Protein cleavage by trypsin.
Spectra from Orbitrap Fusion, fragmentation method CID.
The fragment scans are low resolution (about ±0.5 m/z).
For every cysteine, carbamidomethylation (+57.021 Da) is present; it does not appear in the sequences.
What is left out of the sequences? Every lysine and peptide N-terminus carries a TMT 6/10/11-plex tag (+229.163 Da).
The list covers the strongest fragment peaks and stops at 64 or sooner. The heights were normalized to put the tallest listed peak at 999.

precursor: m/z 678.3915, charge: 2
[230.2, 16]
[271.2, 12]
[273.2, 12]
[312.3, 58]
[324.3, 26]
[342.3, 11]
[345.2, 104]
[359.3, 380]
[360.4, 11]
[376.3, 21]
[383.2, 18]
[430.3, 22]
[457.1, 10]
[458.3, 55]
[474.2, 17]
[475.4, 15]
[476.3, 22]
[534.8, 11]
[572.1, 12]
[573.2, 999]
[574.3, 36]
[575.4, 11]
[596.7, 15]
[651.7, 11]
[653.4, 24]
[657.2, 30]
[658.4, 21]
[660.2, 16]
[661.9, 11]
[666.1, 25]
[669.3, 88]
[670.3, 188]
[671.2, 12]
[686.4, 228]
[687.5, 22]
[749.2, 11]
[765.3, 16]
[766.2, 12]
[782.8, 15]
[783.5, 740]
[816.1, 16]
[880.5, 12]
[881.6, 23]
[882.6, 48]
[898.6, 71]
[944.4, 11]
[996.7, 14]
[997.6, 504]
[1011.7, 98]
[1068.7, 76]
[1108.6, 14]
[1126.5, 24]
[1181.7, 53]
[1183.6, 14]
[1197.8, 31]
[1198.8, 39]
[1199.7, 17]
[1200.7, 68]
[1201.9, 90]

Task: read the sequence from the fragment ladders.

With m/z 678.3915 and charge 2+, the precursor has a neutral mass of 1354.768 Da.

y series, reading in from the C-terminus, initial value water plus a proton (19.018):
y? 359.3: +340.3 = a gap, not read here
y? 783.5: +424.2 = a gap, not read here
y? 898.6: +115.1 = D
y? 1011.7: +113.1 = L/I
MH+ exceeds the last y ion by 344.1, corresponding to D with the terminal +229.16

We read the b series from the N-terminus, starting from a proton (1.007):
b1 345.2: +344.2 = D with the terminal +229.16
b2 458.3: +113.1 = L/I
b4 686.4: +228.1 = maybe D + L/I, or E + V, or M + P, or N + N; order not shown
b6 882.6: +196.2 = maybe P + V; order not shown
b7 997.6: +115.0 = D
b8 1068.7: +71.1 = A
b9 1181.7: +113.0 = L/I
Step from the final b ion to the whole peptide (MH+ - H2O): 156.1 = R

The complement of y 783.5 lies 113.1 from b 686.4: L/I

From these steps alone: DLDL<gap 196.2>DALR. Each L may be isoleucine.

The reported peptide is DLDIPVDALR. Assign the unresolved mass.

196.2 = PV (calculated 196.121)
Total: 1354.766 Da calculated, 1354.768 Da from the precursor.

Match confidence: very strong
What each peak is: b1 = 345.2 | y3 = 359.3 | y3 13C = 360.4 | a2 = 430.3 | b2 = 458.3 | y5 or b3 = 573.2 | y6-NH3 = 653.4 | parent-H2O^2 = 669.3 | b4 = 686.4 | b4 13C = 687.5 | y7 = 783.5 | y8-NH3 = 881.6 | b6 = 882.6 | y8 = 898.6 | b7 = 997.6 | y9 = 1011.7 | b8 = 1068.7 | b9 = 1181.7